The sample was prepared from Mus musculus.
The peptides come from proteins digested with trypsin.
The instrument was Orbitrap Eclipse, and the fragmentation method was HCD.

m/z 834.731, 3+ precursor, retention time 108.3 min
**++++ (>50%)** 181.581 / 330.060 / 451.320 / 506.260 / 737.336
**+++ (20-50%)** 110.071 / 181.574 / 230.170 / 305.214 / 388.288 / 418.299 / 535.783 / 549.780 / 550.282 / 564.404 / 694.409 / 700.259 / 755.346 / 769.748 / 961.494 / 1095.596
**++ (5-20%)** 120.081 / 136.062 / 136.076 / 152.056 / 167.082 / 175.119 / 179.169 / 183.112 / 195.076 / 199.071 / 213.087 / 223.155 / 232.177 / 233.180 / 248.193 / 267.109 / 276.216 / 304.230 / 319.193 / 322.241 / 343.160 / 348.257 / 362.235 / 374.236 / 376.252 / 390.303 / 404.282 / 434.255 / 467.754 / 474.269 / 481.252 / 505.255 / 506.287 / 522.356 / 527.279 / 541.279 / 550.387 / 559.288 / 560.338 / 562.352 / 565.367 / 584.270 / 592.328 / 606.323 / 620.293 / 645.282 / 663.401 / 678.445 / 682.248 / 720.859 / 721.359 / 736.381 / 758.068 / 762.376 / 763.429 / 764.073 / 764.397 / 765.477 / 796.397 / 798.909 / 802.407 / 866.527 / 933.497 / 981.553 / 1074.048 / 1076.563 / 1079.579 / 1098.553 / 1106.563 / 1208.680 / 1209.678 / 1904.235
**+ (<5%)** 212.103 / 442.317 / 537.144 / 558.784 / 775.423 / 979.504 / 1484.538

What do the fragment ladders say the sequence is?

Neutral mass 2501.171 Da (precursor m/z 834.731, 3+).

y series (read from the C-terminus; start 19.018, water plus a proton):
y1 451.320: +432.302 = K(+304.21)
y2 564.404: +113.084 = L/I
y3 678.445: +114.041 = N
y4 765.477: +87.032 = S
y5 866.527: +101.050 = T
y6 981.553: +115.026 = D
y7 1095.596: +114.043 = N
y8 1208.680: +113.084 = L/I
Beyond the last y ion, up to the whole peptide (MH+): 1293.50 = an unresolved gap

b ladder from the N-terminus, baseline proton = 1.007:
b1 418.299: +417.292 = L/I with the terminal +304.21
b2 565.367: +147.068 = F
b3 694.409: +129.042 = E

b 694.409 plus y 1208.680 differs from the neutral mass plus two protons by 600.10 = an unresolved gap

These steps get as far as [TMTpro]-LFE<600.10>LNDTSNLK[TMTpro], leaving the gaps open. L is written for L/I.

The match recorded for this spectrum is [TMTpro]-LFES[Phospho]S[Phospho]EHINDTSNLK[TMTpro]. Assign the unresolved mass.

600.10 Da is S[Phospho]S[Phospho]EH, whose residues add up to 600.098.
The peptide's calculated mass is 2501.174 Da.

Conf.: firm
Fragment matches: 451.320 [y(1)], 564.404 [y(2)], 678.445 [y(3)], 765.477 [y(4)], 866.527 [y(5)], 981.553 [y(6)], 1095.596 [y(7)], 1208.680 [y(8)], 418.299 [b(1)], 565.367 [b(2)], 694.409 [b(3)], 374.236 [y(4)-18(2+)], 763.429 [b(4)-98], 390.303 [a(1)], 343.160 [int(IND)], 110.071 [immonium H], 120.081 [immonium F], 305.214 [whole tag], 1209.678 [y(8) 13C]